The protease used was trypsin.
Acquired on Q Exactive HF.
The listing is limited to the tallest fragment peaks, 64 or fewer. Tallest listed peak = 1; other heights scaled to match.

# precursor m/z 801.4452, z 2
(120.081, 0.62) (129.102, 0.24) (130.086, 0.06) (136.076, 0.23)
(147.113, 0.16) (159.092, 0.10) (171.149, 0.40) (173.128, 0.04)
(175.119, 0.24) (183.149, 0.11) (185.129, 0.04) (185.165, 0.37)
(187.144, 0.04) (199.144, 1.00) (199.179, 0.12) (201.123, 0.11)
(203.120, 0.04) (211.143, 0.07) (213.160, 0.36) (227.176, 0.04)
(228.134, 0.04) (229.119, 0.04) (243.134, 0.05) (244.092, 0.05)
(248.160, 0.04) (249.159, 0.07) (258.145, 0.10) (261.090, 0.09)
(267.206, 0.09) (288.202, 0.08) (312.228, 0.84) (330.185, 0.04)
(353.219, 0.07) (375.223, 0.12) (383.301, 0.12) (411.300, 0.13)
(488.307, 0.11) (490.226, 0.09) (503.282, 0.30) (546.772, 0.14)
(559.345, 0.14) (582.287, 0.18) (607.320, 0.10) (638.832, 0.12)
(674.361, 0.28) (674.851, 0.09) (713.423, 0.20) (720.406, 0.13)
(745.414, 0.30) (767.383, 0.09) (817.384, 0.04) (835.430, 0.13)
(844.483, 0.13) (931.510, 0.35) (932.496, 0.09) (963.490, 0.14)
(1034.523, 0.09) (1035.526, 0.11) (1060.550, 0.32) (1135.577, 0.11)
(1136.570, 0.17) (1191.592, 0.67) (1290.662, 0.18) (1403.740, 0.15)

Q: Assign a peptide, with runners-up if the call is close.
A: VVLVMESVADALVEK
Confidence: almost certain

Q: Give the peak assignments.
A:
| m/z | ion |
|---|---|
| 147.11 | y1+ +K |
| 375.22 | y3+ +VE |
| 488.31 | y4+ +L |
| 559.35 | y5+ +A |
| 745.41 | y7+ +AD |
| 844.48 | y8+ +V |
| 931.51 | y9+ +S |
| 1060.55 | y10+ +E |
| 1191.59 | y11+ +M |
| 1290.66 | y12+ +V |
| 1403.74 | y13+ +L |
| 199.14 | b2+ +VV |
| 312.23 | b3+ +L |
| 411.30 | b4+ +V |
| 129.10 | y1-H2O+ |
| 130.09 | y1-NH3+ |
| 258.15 | y2-H2O+ |
| 171.15 | a2+ |
| 383.30 | a4+ |
| 185.13 | int AL |
| 185.17 | int VL-CO |
| 201.12 | int VE-CO |
| 213.16 | int VL |
| 229.12 | int VE |
| 261.09 | int ME |

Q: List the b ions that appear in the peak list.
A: b2, b3 and b4.

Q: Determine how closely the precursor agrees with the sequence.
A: That is an error of +0.8 ppm, since the calculated m/z is 801.4446.

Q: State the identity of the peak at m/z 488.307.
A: Ion: y4+. m/z: 488.307. Corresponds to the last 4 residues (LVEK), charge 1+.

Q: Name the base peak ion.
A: mz=199.144; ion=b2+; description=the first 2 residues (VV), charge 1+